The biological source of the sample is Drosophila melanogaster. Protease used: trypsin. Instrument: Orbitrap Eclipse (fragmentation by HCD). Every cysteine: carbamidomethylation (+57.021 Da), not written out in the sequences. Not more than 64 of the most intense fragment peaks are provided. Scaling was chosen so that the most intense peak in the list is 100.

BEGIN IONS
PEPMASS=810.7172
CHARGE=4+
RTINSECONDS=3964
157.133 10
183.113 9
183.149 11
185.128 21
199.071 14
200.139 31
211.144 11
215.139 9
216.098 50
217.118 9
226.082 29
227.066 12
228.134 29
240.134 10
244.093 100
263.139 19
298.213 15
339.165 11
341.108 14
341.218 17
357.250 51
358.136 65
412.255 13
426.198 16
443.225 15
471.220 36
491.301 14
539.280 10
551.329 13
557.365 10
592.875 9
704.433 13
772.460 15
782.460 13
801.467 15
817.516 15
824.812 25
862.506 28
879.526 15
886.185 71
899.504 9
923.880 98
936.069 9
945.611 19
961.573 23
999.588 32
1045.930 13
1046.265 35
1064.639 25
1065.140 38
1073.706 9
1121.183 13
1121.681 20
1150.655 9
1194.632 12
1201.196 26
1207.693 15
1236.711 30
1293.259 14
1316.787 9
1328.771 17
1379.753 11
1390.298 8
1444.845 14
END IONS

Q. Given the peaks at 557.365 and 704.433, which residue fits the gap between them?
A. The gap is 147.068, which matches phenylalanine (F), residue mass 147.068.

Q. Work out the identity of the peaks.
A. 357.250 -> y(3); 557.365 -> y(5); 704.433 -> y(6); 817.516 -> y(7); 945.611 -> y(8); 1073.706 -> y(9); 1316.787 -> y(11); 1444.845 -> y(12); 772.460 -> y(13)++; 879.526 -> y(15)++; 936.069 -> y(16)++; 1064.639 -> y(18)++; 1121.183 -> y(19)++; 1201.196 -> y(20)++; 1236.711 -> y(21)++; 824.812 -> y(21)+++; 1293.259 -> y(22)++; 862.506 -> y(22)+++; 1328.771 -> y(23)++; 886.185 -> y(23)+++; 923.880 -> y(24)+++; 961.573 -> y(25)+++; 999.588 -> y(26)+++; 244.093 -> b(2); 358.136 -> b(3); 471.220 -> b(4); 592.875 -> y(10)-NH3++; 226.082 -> b(2)-H2O; 227.066 -> b(2)-NH3; 341.108 -> b(3)-NH3; 216.098 -> a(2); 443.225 -> a(4); 157.133 -> internal IA-CO; 183.149 -> internal LP-CO; 185.128 -> internal IA; 200.139 -> internal NI-CO; 211.144 -> internal LP; 215.139 -> internal LT; 228.134 -> internal NI; 298.213 -> internal IIA; 341.218 -> internal NII; 412.255 -> internal NIIA; 1065.140 -> y(18)++ isotope; 1121.681 -> y(19)++ isotope

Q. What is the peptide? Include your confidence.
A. NENIIALACIKELTLVQDQKKIFSLPIK
Assignment confidence: 99%

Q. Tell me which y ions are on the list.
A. y3, y5, y6, y7, y8, y9, y11, y12, y13, y15, y16, y18, y19, y20, y21, y22, y23, y24, y25 and y26.

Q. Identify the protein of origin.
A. Actin-interacting protein 1 (flr, Q9VU68), residues 419 to 446; number of other genes with the same peptide: 1.